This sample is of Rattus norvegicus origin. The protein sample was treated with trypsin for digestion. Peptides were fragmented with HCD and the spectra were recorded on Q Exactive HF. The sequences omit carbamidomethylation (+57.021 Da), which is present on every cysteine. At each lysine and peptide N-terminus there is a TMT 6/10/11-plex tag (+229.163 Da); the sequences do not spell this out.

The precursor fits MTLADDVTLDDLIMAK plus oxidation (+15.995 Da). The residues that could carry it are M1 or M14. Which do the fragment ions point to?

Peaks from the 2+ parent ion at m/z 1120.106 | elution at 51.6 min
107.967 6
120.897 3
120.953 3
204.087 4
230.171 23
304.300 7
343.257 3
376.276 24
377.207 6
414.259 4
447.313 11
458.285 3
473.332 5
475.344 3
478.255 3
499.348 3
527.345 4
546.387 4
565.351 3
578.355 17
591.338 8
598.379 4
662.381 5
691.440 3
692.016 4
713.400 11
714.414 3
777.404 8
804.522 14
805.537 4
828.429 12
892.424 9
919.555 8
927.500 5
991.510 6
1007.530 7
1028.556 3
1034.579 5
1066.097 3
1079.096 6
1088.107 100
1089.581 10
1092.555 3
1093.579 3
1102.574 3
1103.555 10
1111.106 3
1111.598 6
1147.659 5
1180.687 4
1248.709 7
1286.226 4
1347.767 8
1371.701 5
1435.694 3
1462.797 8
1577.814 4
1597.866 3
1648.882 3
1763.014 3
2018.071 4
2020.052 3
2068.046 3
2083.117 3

On the basis of y3 at 578.355, y5 at 804.522 and b6 at 892.424, the site that fits is M1, not M14. So it is M1: M[+15.9949]TLADDVTLDDLIMAK.

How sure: confident, 99%
Interpreted peaks:
376.276 y1
447.313 y2
578.355 y3
691.440 y4
804.522 y5
919.555 y6
1034.579 y7
1147.659 y8
1248.709 y9
1347.767 y10
1462.797 y11
1577.814 y12
1648.882 y13
377.207 b1
478.255 b2
591.338 b3
662.381 b4
777.404 b5
892.424 b6
991.510 b7
1092.555 b8
1435.694 b11
414.259 b2-CH4SO
598.379 b4-CH4SO
713.400 b5-CH4SO
828.429 b6-CH4SO
927.500 b7-CH4SO
1028.556 b8-CH4SO
1597.866 b13-CH4SO
1088.107 p-CH4SO²⁺
1111.106 p-H2O²⁺
1111.598 p-NH3²⁺
230.171 whole tag